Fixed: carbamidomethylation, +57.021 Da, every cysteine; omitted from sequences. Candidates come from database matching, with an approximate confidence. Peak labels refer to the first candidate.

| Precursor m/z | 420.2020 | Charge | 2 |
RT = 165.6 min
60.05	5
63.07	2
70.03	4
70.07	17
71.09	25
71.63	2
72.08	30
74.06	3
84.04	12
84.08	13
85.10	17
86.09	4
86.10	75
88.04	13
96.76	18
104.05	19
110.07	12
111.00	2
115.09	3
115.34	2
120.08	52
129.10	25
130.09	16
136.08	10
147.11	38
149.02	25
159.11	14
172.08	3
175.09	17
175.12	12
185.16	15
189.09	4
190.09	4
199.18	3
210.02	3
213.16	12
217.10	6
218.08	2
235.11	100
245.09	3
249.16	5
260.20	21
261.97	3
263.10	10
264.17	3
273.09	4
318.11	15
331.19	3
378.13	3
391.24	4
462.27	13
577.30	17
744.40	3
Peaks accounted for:
| m/z | ion |
|---|---|
| 84.08 | Imm-K-NH3 |
| 86.10 | Imm-L/I |
| 88.04 | a1 |
| 104.05 | Imm-M |
| 120.08 | Imm-F |
| 129.10 | y1-H2O |
| 130.09 | y1-NH3 |
| 147.11 | y1 |
| 235.11 | a2 |
| 245.09 | b2-H2O |
| 260.20 | y2 |
| 263.10 | b2 |
| 318.11 | DAM internal |
| 378.13 | b3 |
| 391.24 | y3 |
| 462.27 | y4 |
| 577.30 | y5 |
Likeliest peptide: DFDAMLK
ID confidence: 98%
Formula: C37H58N8O12S; Theoretical neutral mass: 838.3895 Da; Error: -0.1 ppm; Bond coverage: 5 of 6; Protein match: Glycosyl hydrolase family 13 catalytic domain-containing protein (TRIADDRAFT_52838, B3RKN9); Residues: 164-170; Precursor neutral mass: 838.389 Da

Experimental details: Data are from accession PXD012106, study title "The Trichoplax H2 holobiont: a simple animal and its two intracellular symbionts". Source organism: Trichoplax sp. H2. Experimental condition: material: whole animals. Proteins were subjected to digestion with trypsin. Acquired on Q Exactive with HCD.